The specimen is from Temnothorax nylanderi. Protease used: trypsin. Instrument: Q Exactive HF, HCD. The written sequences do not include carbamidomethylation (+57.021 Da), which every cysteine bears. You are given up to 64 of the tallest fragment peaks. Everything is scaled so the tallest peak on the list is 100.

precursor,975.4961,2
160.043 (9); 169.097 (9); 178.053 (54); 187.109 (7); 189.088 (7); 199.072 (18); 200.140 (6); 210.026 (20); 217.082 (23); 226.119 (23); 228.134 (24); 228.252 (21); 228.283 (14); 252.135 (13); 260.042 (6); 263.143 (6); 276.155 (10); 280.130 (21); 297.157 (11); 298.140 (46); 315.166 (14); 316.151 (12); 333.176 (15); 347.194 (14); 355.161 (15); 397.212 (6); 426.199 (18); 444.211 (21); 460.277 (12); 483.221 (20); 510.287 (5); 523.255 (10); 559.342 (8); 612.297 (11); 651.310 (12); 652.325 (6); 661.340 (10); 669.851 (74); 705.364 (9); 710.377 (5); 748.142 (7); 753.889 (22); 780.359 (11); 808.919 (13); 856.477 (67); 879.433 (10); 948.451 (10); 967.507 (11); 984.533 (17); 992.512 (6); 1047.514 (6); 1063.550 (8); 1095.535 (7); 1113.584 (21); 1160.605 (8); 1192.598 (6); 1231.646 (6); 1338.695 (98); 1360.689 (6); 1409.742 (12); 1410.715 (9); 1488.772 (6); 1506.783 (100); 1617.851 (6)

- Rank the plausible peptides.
  ESVQPAPQEQPAEVLAEK (prob. 0.99)

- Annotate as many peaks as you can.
  276.155 is y2 | 347.194 is y3 | 460.277 is y4 | 559.342 is y5 | 856.477 is y8 | 984.533 is y9 | 1113.584 is y10 | 1338.695 is y12 | 669.851 is y12^2+ | 1409.742 is y13 | 705.364 is y13^2+ | 1506.783 is y14 | 753.889 is y14^2+ | 217.082 is b2 | 316.151 is b3 | 444.211 is b4 | 612.297 is b6 | 967.507 is y9-NH3 | 661.340 is y12-NH3^2+ | 1488.772 is y14-H2O | 808.919 is y15-H2O^2+ | 199.072 is b2-H2O | 298.140 is b3-H2O | 426.199 is b4-H2O | 523.255 is b5-H2O | 948.451 is b9-H2O | 189.088 is a2 | 169.097 is PA internal | 187.109 is SV internal | 200.140 is VQ-CO internal | 226.119 is QP internal | 228.134 is VQ internal | 297.157 is QPA internal | 315.166 is SVQ internal | 355.161 is PQE internal | 397.212 is PAEV internal | 483.221 is PQEQ internal | 651.310 is PAPQEQ internal

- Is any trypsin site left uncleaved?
  Count: 0.

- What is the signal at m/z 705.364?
  The ion y13^2+ accounts for m/z 705.364: the last 13 residues (APQEQPAEVLAEK), charge 2+.